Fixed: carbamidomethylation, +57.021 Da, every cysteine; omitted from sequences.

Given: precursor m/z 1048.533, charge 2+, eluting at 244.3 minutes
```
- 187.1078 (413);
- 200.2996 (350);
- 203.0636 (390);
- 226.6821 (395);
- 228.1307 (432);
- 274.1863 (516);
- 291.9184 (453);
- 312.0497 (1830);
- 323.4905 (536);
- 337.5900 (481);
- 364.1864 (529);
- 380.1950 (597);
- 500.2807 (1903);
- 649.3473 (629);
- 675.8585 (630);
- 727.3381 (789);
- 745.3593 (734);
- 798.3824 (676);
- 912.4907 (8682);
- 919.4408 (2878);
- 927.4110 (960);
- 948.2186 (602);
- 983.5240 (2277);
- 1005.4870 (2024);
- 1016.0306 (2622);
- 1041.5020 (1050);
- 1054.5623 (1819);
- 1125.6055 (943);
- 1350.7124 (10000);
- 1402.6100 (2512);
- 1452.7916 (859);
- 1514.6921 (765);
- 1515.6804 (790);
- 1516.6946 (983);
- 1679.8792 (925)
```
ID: SVATGPMTPQAAAPPAFPEVR via the M+1 peak
Estimated confidence: 90%
Elemental formula: C93H147N25O28S
Explained intensity: 56%
Protein's organism: Homo sapiens
Observed mass: 2095.051 Da (M+1 peak)
Stretches of unproven order: S1-V2, A3-T8, P9-Q10, P14-F17, P18-E19, V20-R21
Fragment matches: 274.1863 y2, 500.2807 y4, 912.4907 y8, 983.5240 y9, 1054.5623 y10, 1125.6055 y11, 1350.7124 y13, 675.8585 y13^2, 187.1078 b2, 745.3593 b8, 1041.5020 b11, 727.3381 b8-18

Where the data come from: Sample species: Homo sapiens. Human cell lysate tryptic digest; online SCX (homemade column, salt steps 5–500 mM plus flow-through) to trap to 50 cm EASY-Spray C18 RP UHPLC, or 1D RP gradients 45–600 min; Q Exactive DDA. Recorded for this sample: material: cell lysate tryptic digest; method: 1D RP UHPLC-MS/MS, 600 min gradient. Digestion: trypsin. Fragmentation method: HCD.